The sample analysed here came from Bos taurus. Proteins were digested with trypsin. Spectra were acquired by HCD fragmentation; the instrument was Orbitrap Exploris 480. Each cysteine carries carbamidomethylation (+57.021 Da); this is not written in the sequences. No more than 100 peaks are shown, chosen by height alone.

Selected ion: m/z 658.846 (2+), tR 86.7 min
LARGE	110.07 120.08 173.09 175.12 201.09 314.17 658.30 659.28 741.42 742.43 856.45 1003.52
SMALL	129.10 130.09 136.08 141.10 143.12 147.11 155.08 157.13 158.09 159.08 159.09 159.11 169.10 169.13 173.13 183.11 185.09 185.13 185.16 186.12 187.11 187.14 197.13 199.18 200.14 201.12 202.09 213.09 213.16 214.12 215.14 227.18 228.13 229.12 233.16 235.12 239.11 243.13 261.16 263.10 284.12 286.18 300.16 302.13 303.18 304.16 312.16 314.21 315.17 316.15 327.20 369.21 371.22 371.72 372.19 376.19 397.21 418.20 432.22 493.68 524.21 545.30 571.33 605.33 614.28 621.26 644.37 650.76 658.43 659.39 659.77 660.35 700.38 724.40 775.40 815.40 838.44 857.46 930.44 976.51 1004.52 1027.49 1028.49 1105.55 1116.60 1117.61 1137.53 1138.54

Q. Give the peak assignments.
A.
  175.12 y1
  304.16 y2
  432.22 y3
  545.30 y4
  644.37 y5
  741.42 y6
  371.22 y6++
  856.45 y7
  1003.52 y8
  1116.60 y9
  201.09 b2
  314.17 b3
  158.09 y1-NH3
  724.40 y6-NH3
  838.44 y7-H2O
  173.09 a2
  286.18 a3
  169.13 PV-CO internal
  185.09 DP-CO internal
  185.16 VI-CO internal
  197.13 PV internal
  213.09 DP internal
  213.16 VI internal
  215.14 EL-CO internal
  233.16 LF-CO internal
  243.13 EL internal
  261.16 LF internal
  263.10 FD internal
  312.16 DPV internal
  376.19 LFD internal
  120.08 imm. F
  202.09 b2 isotope
  315.17 b3 isotope
  371.72 y6++ isotope
  742.43 y6 isotope
  857.46 y7 isotope
  1004.52 y8 isotope
  1117.61 y9 isotope

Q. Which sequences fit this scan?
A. AELFDPVIQER (prob. 99%)